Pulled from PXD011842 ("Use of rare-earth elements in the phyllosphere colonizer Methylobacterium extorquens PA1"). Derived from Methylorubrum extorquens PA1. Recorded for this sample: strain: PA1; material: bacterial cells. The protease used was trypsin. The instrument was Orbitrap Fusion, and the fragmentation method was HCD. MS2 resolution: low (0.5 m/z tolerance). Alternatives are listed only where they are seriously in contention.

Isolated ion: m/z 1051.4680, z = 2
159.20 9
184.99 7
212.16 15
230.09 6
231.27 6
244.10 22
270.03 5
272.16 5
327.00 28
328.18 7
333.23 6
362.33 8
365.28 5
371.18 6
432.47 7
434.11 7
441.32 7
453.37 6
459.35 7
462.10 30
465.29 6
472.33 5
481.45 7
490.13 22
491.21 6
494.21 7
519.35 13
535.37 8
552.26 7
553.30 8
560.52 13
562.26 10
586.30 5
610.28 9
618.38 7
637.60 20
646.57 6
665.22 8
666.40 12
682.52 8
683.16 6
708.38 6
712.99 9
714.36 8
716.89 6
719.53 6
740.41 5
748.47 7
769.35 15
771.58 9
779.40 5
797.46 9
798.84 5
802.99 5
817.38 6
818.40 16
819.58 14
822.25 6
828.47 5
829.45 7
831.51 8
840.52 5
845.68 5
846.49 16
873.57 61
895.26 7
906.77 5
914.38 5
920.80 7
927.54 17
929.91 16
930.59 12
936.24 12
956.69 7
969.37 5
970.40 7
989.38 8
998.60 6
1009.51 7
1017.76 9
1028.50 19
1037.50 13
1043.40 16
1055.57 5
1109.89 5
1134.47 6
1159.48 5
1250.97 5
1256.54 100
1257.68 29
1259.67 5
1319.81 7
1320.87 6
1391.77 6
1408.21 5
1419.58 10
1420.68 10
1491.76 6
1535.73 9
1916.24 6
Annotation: 519.35 (y4), 682.52 (y5 +Y), 769.35 (y6 +S), 840.52 (y7 +A), 927.54 (y8 +S), 1028.50 (y9 +T), 1159.48 (y10 +M), 1256.54 (y11 +P), 1419.58 (y12 +Y), 873.57 (y15^2+ +PND), 929.91 (y16^2+ +L), 244.10 (b2 +WG), 846.49 (b7), 1420.68 (b13), 666.40 (b6-NH3), 828.47 (b7-H2O), 829.45 (b7-NH3), 818.40 (a7), 1257.68 (y11 isotope)
Assignment: WGLPNDYPMTSASYSEQR
Conf.: 0.99
Not ruled out: none
Molecular formula: C92H132N24O31S
Calculated mass: 2100.9211 Da
Bonds covered: 11 of 17
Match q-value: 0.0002
Precursor neutral mass: 2100.921 Da
Residues the ladder does not order: W1-G2, P4-D6, S15-R18